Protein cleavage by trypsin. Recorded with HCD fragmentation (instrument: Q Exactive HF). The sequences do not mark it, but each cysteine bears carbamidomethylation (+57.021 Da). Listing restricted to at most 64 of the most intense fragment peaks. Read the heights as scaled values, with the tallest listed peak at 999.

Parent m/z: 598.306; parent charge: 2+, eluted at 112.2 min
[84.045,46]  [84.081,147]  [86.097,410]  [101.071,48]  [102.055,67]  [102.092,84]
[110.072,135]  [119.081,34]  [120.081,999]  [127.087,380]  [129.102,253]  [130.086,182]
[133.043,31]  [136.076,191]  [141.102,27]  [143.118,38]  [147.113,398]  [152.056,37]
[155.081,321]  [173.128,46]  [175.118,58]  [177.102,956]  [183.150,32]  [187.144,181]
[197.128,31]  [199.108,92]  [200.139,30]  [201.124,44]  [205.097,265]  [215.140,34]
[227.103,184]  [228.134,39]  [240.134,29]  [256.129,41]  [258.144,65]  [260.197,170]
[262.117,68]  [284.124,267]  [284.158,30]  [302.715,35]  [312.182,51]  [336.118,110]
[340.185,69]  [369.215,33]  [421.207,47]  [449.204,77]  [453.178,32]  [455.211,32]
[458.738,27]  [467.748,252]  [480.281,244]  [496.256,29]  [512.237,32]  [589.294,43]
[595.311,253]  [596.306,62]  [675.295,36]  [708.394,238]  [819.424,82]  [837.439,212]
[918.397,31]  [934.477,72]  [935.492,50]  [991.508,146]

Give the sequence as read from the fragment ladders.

The precursor at m/z 598.306 with charge 2+ has a neutral mass of 1194.597 Da.

y series read C-terminus first; origin at water plus a proton (19.018):
y1 147.113: +128.095 = K
y2 260.197: +113.084 = L/I
y4 480.281: +220.084 = a gap that fits G + Y (order open)
y5 595.311: +115.030 = D
y6 708.394: +113.083 = L/I
y7 837.439: +129.045 = E
y9 991.508: +154.069 = a gap that fits G + P (order open)
Difference between MH+ and the last y ion: 204.10 = a gap that fits F + G (order open)

b series, N-terminal end first, starting from the mass of a proton (1.007):
b2 205.097: +204.090 = a gap that fits F + G (order open)
b3 262.117: +57.020 = G

Given the precursor mass, the b ion at 262.117 and the y ion at 837.439 break bonds that are 97.06 apart: P

Partial sequence: <204.090>GPELD<220.084>LK. Leu and Ile weigh the same, so both are written L.

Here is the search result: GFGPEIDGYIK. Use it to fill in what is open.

- GF: calculated 204.090, observed 204.090
- GY: calculated 220.085, observed 220.084
Its calculated mass is 1194.592 Da, and the precursor gives 1194.597.

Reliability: very strong
Interpreted peaks:
84.05  immonium E-H2O
84.08  immonium K-NH3
86.10  immonium L/I
102.06  immonium E
120.08  immonium F
127.09  int GP-CO
129.10  y1-H2O
130.09  y1-NH3
136.08  immonium Y
147.11  y1
155.08  int GP
177.10  a2
199.11  int PE-CO
205.10  b2
227.10  int PE
260.20  y2
262.12  b3
284.12  int GPE
336.12  int DGY
340.19  int PEI
449.20  int IDGY
455.21  int PEID
458.74  y8-H2O^2+
467.75  y8^2+
480.28  y4
496.26  y9^2+
512.24  int PEIDG
589.29  p-H2O^2+
595.31  y5
675.30  int PEIDGY
708.39  y6
819.42  y7-H2O
837.44  y7
918.40  b9-H2O
991.51  y9